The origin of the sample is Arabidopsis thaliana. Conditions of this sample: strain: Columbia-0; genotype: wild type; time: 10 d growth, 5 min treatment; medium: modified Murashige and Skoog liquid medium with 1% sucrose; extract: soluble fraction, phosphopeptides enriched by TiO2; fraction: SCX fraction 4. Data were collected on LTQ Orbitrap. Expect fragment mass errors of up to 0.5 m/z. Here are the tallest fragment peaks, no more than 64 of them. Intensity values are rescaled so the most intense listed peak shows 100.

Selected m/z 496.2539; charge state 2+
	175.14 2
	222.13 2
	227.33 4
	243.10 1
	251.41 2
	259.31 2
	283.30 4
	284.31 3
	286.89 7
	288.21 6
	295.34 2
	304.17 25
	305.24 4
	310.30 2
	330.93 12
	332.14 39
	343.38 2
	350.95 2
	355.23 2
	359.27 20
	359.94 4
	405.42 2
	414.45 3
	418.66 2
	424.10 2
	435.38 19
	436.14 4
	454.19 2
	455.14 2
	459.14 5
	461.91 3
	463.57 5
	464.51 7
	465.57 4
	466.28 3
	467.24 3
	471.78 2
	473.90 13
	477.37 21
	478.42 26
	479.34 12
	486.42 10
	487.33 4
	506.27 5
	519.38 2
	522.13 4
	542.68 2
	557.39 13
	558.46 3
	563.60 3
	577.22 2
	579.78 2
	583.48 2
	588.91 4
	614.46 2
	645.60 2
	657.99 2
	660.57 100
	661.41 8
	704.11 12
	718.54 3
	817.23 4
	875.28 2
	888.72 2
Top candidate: [+42.0106]-C[+57.0215]EKPFLR
Probability correct: 75%
Annotation:
- y2, 288.21
- a2, 304.17
- y5++, 330.93
- b2, 332.14
- y3, 435.38
- b4, 557.39
- b4 isotope, 558.46
- y5, 660.57
- y5 isotope, 661.41
- b5, 704.11